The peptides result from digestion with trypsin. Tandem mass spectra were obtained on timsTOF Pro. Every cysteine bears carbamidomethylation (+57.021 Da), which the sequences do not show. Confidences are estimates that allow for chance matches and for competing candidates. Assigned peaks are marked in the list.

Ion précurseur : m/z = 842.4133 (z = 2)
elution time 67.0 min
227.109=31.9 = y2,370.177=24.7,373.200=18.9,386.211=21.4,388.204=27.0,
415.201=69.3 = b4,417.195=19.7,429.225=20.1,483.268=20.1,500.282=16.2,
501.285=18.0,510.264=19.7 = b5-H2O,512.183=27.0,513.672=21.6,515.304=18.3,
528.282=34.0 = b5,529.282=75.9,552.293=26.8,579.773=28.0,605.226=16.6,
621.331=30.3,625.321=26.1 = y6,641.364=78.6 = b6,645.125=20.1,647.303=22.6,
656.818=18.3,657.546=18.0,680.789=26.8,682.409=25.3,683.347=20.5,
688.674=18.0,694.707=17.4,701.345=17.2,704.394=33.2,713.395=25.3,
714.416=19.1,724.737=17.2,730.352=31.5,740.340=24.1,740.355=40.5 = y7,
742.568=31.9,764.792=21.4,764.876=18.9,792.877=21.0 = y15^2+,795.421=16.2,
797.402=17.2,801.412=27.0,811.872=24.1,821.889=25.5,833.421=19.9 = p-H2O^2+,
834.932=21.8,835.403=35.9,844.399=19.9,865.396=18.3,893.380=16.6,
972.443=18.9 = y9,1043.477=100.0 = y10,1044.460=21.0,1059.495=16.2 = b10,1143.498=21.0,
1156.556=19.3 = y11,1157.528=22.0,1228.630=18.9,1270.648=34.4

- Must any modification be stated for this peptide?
  No.

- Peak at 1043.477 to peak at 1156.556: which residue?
  Here the gap is 113.079, a match for leucine or isoleucine (L/I) with its residue mass of 113.084.

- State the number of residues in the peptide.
  16 residues in total.

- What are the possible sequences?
  VPSMIIAMTDGELVAH
ID confidence: very high, 99%

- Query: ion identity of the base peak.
  That peak, m/z 1043.477, is y10: the last 10 residues (AMTDGELVAH), charge 1+.